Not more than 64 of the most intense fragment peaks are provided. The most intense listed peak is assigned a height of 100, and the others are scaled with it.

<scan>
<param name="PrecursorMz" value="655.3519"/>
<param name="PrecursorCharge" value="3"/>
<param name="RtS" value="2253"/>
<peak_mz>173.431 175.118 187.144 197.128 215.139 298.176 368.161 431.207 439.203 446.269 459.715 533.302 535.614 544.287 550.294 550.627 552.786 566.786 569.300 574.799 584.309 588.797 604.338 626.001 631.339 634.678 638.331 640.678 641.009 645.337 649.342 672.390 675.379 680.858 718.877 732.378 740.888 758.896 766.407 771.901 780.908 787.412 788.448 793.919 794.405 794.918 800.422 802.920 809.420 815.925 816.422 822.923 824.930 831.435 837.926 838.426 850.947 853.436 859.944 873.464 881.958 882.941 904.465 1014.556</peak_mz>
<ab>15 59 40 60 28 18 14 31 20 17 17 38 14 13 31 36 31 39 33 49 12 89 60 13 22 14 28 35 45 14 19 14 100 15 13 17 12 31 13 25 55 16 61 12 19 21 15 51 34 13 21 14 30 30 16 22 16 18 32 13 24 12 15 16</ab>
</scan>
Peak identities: 175.118 [y1 +R]; 446.269 [y4 +GLT]; 533.302 [y5 +S]; 604.338 [y6 +A]; 675.379 [y7 +A]; 788.448 [y8 +I]; 740.888 [y14++]; 824.930 [y16++ +PA]; 215.139 [b2 +LT]; 732.378 [y14-NH3++]; 815.925 [y16-H2O++]; 816.422 [y16-NH3++]; 197.128 [b2-H2O]; 298.176 [b3-H2O]; 187.144 [a2]; 649.342 [prec-H2O+++]
Best candidate: LTTPATLTLPEIAASGLTR plus a calcium ion in place of two protons (+37.947 Da), site not determined
Est. probability: 90%
Alternatives: none in contention
Source protein: Protein rogdi homolog (Rogdi, Q3TDK6)
Location: 160-178
Organism: Mus musculus
Observed mass: 1963.034 Da

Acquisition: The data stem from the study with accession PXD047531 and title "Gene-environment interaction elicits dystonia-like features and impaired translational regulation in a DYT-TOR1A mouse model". organism=Mus musculus. The sample: material: cerebral cortex; treatment: naive (no nerve injury); fraction: 5. Digested with trypsin. Mass spectrometer: Orbitrap Fusion. Fragmentation method: HCD.